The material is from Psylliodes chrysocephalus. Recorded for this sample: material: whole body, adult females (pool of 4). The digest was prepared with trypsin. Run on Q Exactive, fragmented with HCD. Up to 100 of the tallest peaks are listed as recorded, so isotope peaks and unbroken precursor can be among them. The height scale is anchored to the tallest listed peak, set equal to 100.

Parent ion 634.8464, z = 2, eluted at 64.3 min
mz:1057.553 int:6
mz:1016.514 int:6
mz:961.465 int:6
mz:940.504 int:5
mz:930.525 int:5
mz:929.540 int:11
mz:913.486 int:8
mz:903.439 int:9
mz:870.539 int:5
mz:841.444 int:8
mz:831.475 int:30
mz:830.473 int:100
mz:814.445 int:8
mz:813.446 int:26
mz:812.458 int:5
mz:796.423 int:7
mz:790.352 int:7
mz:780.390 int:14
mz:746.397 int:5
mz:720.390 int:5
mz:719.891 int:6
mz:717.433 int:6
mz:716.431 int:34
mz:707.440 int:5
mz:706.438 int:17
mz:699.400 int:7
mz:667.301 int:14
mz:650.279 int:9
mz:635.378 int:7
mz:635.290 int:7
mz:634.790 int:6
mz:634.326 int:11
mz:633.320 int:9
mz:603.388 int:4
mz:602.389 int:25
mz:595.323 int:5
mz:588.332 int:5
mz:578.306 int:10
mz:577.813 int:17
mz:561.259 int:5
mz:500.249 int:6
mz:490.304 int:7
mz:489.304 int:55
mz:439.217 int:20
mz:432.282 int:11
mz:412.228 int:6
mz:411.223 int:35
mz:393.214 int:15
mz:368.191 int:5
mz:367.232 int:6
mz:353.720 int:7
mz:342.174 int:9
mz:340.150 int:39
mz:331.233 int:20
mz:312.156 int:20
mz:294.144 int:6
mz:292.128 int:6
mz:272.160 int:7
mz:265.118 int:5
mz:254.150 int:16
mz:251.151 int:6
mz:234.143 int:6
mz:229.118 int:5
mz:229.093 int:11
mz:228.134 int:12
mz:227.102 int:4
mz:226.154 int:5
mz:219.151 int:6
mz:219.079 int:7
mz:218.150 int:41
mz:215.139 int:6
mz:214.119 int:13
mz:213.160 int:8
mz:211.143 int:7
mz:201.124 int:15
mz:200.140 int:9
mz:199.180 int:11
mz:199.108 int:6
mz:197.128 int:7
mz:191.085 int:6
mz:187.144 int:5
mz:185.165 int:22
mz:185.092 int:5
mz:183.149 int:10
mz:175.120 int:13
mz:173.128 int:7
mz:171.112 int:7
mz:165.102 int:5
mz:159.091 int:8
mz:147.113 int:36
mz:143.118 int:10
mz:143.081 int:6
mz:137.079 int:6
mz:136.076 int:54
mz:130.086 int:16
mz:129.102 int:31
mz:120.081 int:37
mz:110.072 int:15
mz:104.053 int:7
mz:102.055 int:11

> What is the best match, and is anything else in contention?
[Gln->pyro-Glu]-QDLVNNLGTIAK (prob. 0.99)

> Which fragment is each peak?
830.473: y8
489.304: y5
218.150: y2
340.150: b3
147.113: y1
411.223: a4
716.431: y7
129.102: y1-H2O
831.475: y8 isotope
813.446: y8-NH3
602.389: y6
185.165: int LV-CO
439.217: b4
312.156: a3
331.233: y3
130.086: y1-NH3
254.150: int LGT-H2O
201.124: y2-NH3
667.301: b6
780.390: b7
214.119: int VN
228.134: int NL
432.282: y4
229.093: int NN
929.540: y9
143.118: int LG-CO
650.279: b6-NH3
200.140: y2-H2O
213.160: int LV
814.445: y8-NH3 isotope
490.304: y5 isotope
197.128: int TI-H2O
272.160: int LGT
699.400: y7-NH3
171.112: int LG
717.433: y7 isotope
412.228: a4 isotope
215.139: int TI
219.151: y2 isotope
812.458: y8-H2O
229.118: int DL
187.144: int TI-CO
603.388: y6 isotope

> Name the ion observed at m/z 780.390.
Peak at m/z 780.390, assigned b7: the first 7 residues (QDLVNNL), charge 1+.

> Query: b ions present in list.
b3, b4, b6 and b7.

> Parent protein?
Heat shock protein 83 (PSYICH_LOCUS3744, A0A9P0CMD7), residues 157 to 168.